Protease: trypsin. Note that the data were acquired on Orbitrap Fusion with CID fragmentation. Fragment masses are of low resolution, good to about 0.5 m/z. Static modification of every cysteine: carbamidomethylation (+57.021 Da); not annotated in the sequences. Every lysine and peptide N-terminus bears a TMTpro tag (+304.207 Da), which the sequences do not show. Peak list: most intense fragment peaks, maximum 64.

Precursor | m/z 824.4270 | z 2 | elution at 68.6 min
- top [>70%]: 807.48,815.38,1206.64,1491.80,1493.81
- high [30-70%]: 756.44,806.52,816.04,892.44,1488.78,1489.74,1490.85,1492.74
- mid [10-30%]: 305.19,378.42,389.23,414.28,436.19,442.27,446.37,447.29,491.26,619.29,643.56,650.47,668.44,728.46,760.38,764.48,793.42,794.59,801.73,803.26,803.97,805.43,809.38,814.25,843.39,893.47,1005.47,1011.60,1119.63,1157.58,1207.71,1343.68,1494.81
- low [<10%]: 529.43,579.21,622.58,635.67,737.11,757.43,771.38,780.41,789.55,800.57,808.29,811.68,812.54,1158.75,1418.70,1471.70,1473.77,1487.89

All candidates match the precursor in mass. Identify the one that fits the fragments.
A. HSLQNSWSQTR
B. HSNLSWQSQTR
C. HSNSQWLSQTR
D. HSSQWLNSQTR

HSNLSWQSQTR (B). The b and y ions that match come to 11 for A, 18 for B, 12 for C and 10 for D.

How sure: 99%
Fragment assignments: 414.28 (a1), 442.27 (b1), 491.26 (y4), 529.43 (b2), 579.21 (b7++), 619.29 (y5), 728.46 (a4), 756.44 (b4), 757.43 (b4 13C), 805.43 (y6), 815.38 (precursor-H2O++), 843.39 (b5), 892.44 (y7), 893.47 (y7 13C), 1005.47 (y8), 1011.60 (b6-H2O), 1119.63 (y9), 1157.58 (b7), 1158.75 (b7 13C), 1206.64 (y10), 1207.71 (y10 13C), 1473.77 (b10)